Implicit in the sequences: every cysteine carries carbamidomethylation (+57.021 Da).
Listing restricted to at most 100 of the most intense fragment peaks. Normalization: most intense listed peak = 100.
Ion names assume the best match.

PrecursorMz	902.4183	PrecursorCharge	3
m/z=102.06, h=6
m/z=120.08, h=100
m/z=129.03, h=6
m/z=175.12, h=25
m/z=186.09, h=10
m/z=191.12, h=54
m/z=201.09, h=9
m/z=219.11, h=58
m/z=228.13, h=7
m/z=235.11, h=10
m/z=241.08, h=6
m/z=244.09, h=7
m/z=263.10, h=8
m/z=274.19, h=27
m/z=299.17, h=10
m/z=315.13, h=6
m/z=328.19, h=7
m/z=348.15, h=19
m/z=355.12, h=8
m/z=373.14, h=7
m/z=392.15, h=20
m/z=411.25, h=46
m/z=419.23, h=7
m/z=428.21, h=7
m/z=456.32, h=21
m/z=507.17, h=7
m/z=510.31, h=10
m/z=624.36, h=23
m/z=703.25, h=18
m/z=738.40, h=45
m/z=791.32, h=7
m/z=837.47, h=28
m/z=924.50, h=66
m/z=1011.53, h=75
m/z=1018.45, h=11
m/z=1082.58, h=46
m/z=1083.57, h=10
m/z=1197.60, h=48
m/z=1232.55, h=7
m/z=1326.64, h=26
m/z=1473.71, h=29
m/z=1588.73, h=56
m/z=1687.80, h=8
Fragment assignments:
m/z 175.12: y1
m/z 274.19: y2
m/z 411.25: y3
m/z 510.31: y4
m/z 624.36: y5
m/z 738.40: y6
m/z 837.47: y7
m/z 924.50: y8
m/z 1011.53: y9
m/z 1082.58: y10
m/z 1197.60: y11
m/z 1326.64: y12
m/z 1473.71: y13
m/z 1588.73: y14
m/z 1687.80: y15
m/z 219.11: b2
m/z 348.15: b3
m/z 791.32: b7
m/z 1018.45: b9
m/z 1232.55: b11
m/z 703.25: b6-NH3
m/z 191.12: a2
m/z 186.09: int. AN
m/z 201.09: int. AE
m/z 228.13: int. NL
m/z 235.11: int. DF-CO
m/z 244.09: int. EN
m/z 263.10: int. DF
m/z 299.17: int. ANL
m/z 315.13: int. NEA
m/z 328.19: int. LVD
m/z 355.12: int. EEN-H2O
m/z 373.14: int. EEN
m/z 392.15: int. DFE
m/z 428.21: int. EANL
m/z 507.17: int. DFED
m/z 102.06: imm E
m/z 120.08: imm F
Best match: FAEENEANLVDFEDASSVNNVHVR
Reliability: 99%
Modifications: none
Precursor mass error: -1.3 ppm
Cleavages seen: 18 of 23
From protein: CD109 antigen (Cd109, Q8R422)
Stretches of unproven order: F1-A2, E4-A7, N8-L9

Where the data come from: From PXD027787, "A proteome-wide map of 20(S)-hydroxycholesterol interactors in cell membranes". The sample material stems from Mus musculus. Peptides were generated by digestion with trypsin. The technique used to fragment the peptides was HCD.